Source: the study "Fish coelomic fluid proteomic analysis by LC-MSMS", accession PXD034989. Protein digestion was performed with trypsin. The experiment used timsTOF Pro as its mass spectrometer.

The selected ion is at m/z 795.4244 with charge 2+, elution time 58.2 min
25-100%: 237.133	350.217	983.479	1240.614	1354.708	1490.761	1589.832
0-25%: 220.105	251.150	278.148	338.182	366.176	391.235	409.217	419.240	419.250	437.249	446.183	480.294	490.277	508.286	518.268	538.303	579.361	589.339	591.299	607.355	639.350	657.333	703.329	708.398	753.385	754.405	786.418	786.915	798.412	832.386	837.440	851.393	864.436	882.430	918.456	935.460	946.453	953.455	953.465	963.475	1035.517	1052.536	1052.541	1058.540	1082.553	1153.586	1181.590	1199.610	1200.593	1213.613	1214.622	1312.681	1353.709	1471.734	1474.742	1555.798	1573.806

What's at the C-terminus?
Residue: lysine (K).

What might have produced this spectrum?
VHLSAVTENTFLMK
P(correct): 0.99

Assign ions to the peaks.
y(2)+ at 278.148 | y(3)+ at 391.235 | y(4)+ at 538.303 | y(5)+ at 639.350 | y(6)+ at 753.385 | y(7)+ at 882.430 | y(8)+ at 983.479 | y(9)+ at 1082.553 | y(10)+ at 1153.586 | y(11)+ at 1240.614 | y(12)+ at 1353.709 | y(13)+ at 1490.761 | b(2)+ at 237.133 | b(3)+ at 350.217 | b(4)+ at 437.249 | b(5)+ at 508.286 | b(6)+ at 607.355 | b(7)+ at 708.398 | b(8)+ at 837.440 | b(10)+ at 1052.536 | b(11)+ at 1199.610 | b(12)+ at 1312.681 | b(4)-H2O+ at 419.240 | b(5)-H2O+ at 490.277 | b(6)-H2O+ at 589.339 | b(10)-NH3+ at 1035.517 | b(11)-H2O+ at 1181.590 | b(11)-H2O++ at 591.299 | a(6)+ at 579.361 | prec-H2O++ at 786.418 | prec+ at 1589.832 | int. HL at 251.150 | int. HLS at 338.182 | int. HLSA at 409.217 | int. TENT at 446.183 | prec-H2O++ 13C at 786.915

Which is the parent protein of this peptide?
Vitellogenin-like (LOC113039913, A0A6P6J7D4, Carassius auratus), residues 58 to 71 (other genes whose proteins hold it: 25).